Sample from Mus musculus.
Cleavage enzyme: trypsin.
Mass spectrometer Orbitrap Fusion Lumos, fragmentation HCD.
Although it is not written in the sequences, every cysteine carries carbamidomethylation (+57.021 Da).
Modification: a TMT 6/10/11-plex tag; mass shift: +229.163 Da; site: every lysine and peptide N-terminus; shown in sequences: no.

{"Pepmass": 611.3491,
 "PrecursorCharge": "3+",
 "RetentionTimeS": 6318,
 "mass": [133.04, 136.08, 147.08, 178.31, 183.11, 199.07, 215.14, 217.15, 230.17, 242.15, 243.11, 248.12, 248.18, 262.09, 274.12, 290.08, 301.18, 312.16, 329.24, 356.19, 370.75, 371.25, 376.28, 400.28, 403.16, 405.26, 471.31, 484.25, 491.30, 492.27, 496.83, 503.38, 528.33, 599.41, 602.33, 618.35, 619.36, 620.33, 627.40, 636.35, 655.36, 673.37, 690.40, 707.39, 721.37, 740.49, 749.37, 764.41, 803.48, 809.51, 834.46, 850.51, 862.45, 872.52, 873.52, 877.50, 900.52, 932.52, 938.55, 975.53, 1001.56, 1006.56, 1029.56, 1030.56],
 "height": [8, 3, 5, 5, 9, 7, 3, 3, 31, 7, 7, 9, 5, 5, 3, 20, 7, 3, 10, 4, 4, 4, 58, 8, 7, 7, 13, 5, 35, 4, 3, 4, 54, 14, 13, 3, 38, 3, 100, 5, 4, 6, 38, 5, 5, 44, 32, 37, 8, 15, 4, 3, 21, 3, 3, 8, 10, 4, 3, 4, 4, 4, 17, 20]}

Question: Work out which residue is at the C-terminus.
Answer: Lysine (K).

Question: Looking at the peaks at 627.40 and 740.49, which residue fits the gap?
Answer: A difference of 113.09 is observed; it matches leucine or isoleucine (L/I), residue mass 113.08.

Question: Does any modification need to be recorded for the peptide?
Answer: No modifications to list.

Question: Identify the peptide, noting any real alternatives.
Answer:
* VAAGVLCELAQDK | 0.99

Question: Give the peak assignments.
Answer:
b5	627.40
y1	376.28
b4	528.33
b6	740.49
y4	690.40
y3	619.36
y2	491.30
whole tag	230.17
int. CE	290.08
b8 iso1	1030.56
b8	1029.56
a5	599.41
b3	471.31
y3-NH3	602.33
b1	329.24
b7	900.52
imm C(cam)	133.04
b2	400.28
y5	803.48
y3-H2O^2	301.18
int. LCE	403.16
y4-NH3	673.37
int. CE-CO	262.09
y6	932.52
a8	1001.56
int. LC	274.12
a7	872.52

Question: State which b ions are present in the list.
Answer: b1, b2, b3, b4, b5, b6, b7 and b8.